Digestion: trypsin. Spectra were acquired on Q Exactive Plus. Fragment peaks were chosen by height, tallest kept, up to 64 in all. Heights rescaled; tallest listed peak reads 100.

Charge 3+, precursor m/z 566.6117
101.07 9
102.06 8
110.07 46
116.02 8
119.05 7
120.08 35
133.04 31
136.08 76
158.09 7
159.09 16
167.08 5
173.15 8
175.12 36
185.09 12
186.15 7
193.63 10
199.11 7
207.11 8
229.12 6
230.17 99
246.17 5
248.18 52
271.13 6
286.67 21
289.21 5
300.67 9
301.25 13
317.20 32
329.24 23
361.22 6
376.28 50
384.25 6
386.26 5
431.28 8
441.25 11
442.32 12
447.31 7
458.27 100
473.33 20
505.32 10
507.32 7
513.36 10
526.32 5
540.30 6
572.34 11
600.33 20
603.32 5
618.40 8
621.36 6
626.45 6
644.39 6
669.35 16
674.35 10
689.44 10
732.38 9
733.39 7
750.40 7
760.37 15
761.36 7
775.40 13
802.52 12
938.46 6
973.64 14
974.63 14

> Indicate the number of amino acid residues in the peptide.
Length: 12 residues.

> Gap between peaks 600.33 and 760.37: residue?
Gap: 160.04 | Match: cysteine (C) with carbamidomethylation | Residue mass: 160.03

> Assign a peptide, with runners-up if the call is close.
[TMT6plex]-SPWC[Carbamidomethyl]YTTDPSVR - firm

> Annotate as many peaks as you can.
y1+ 175.12 | y3+ 361.22 | y4+ 458.27 | y6+ 674.35 | y7+ 775.40 | y8+ 938.46 | b1+ 317.20 | b3+ 600.33 | b4+ 760.37 | y1-NH3+ 158.09 | y4-NH3+ 441.25 | a1+ 289.21 | a2+ 386.26 | a3+ 572.34 | a4+ 732.38 | imm(C(cam)) 133.04 | imm(Y) 136.08 | imm(W) 159.09 | tag ion 230.17

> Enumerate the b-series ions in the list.
b1, b3 and b4.

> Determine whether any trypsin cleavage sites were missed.
Zero.